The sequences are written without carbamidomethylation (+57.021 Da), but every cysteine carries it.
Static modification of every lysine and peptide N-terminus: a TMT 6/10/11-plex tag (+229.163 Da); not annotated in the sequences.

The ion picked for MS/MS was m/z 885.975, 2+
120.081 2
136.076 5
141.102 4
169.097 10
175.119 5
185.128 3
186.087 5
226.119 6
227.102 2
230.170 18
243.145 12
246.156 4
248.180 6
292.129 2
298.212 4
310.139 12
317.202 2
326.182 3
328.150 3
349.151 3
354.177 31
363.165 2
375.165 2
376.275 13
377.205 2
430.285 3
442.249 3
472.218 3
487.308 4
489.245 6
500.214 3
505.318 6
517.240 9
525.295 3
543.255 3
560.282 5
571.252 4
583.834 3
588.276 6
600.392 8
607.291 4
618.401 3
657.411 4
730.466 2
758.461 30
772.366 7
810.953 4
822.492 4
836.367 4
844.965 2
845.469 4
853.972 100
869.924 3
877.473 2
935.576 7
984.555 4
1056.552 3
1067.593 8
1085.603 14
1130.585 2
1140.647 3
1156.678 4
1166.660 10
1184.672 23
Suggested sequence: M(+15.99)ETNDLGFIEK
How sure: 90%
Formula: C72[13C]8H129N15[15N]2O25S
Intensity explained: 38%
Cleavages seen: 7 of 10
Source protein: Small ribosomal subunit protein uS5 (rpsE, A0A6P1ZFA3)
Position in protein: 1-11
Species: Oceanidesulfovibrio marinus
Neutral mass: 1769.935 Da
Labelled peaks: 120.081 (immonium F), 230.170 (intact tag), 376.275 (y(1)), 377.205 (b(1)), 442.249 (b(2)-CH4SO), 487.308 (y(2)-H2O), 505.318 (y(2)), 600.392 (y(3)-H2O), 607.291 (b(3)), 618.401 (y(3)), 772.366 (b(5)-CH4SO), 822.492 (y(5)), 836.367 (b(5)), 853.972 (p-CH4SO 2+), 935.576 (y(6))

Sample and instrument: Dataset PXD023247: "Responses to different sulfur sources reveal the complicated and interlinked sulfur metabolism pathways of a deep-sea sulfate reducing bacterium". Source species: Oceanidesulfovibrio marinus. The sample: run type: fraction series; strain: CS1; material: cells. Proteolytic enzyme: trypsin. Recorded with HCD fragmentation (instrument: Q Exactive Plus).